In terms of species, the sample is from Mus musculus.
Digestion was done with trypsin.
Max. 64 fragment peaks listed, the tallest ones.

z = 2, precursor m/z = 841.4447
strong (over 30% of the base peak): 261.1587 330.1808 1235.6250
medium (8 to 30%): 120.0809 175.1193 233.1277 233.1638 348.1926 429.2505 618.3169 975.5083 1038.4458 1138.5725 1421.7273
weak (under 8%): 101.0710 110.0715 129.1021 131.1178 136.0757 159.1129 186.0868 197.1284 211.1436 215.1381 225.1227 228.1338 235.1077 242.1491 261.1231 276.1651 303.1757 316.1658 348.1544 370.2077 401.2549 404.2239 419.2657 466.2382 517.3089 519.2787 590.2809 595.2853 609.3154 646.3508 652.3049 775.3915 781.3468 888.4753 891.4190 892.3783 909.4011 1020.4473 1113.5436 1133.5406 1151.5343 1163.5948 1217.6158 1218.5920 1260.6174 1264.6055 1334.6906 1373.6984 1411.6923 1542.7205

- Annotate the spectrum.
    175.12 y1 +R
  276.17 y2 +T
  404.22 y3 +Q
  517.31 y4 +L
  646.35 y5 +E
  775.39 y6 +E
  888.48 y7 +L
  975.51 y8 +S
  1138.57 y9 +Y
  1235.63 y10 +P
  618.32 y10++
  1334.69 y11 +V
  1421.73 y12 +S
  261.16 b2 +IF
  348.19 b3 +S
  1217.62 y10-H2O
  1218.59 y10-NH3
  609.32 y10-H2O++
  330.18 b3-H2O
  429.25 b4-H2O
  233.16 a2
  197.13 VP internal
  233.13 PY-CO internal
  235.11 FS internal
  242.15 LQ internal
  261.12 PY internal
  348.15 PYS internal
  590.28 PYSLE internal
  101.07 imm. Q
  120.08 imm. F
  136.08 imm. Y

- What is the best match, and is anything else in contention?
  IFSVPYSLEELQTR (very high, 99%)